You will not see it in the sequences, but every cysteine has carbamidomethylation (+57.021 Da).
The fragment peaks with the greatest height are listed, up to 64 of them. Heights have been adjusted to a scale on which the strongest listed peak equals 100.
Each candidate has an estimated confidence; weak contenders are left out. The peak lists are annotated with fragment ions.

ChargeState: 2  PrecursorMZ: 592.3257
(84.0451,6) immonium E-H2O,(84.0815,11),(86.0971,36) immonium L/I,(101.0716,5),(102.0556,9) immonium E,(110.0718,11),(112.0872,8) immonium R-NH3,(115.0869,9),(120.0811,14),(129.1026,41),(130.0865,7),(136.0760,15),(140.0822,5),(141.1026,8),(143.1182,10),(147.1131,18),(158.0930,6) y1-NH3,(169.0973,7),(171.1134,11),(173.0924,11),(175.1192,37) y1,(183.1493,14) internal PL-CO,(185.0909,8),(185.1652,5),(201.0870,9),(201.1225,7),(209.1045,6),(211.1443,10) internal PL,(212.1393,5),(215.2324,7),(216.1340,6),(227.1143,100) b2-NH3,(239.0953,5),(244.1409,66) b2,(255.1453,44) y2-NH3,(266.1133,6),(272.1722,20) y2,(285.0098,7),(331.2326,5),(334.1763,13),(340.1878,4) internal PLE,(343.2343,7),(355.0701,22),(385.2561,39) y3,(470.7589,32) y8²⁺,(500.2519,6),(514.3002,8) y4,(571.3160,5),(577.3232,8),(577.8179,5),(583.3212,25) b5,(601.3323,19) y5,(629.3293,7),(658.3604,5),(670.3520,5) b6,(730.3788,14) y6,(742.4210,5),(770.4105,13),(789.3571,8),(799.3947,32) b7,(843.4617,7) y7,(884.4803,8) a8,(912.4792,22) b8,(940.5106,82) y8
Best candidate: SRPLESELPR - near certain
PTMs: none | Formula: C50H86N16O17 | Mass error: +1.0 ppm | Matched intensity: 64% | Backbone bonds with an ion: 8 of 9 | Protein's organism: Ectocarpus siliculosus | Cleavage: one end was not made by the enzyme | Order not shown by the fragments: S1-R2

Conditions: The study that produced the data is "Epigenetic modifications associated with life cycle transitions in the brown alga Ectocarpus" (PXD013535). The biological material was derived from Ectocarpus siliculosus. Sample details: strain: Ec32; material: histones from isolated nuclei; extract: acid-extracted histones, SDS-PAGE gel band, protease digest. Cleaved with trypsin. For these measurements the instrument was Q Exactive HF-X and fragmentation was done by HCD.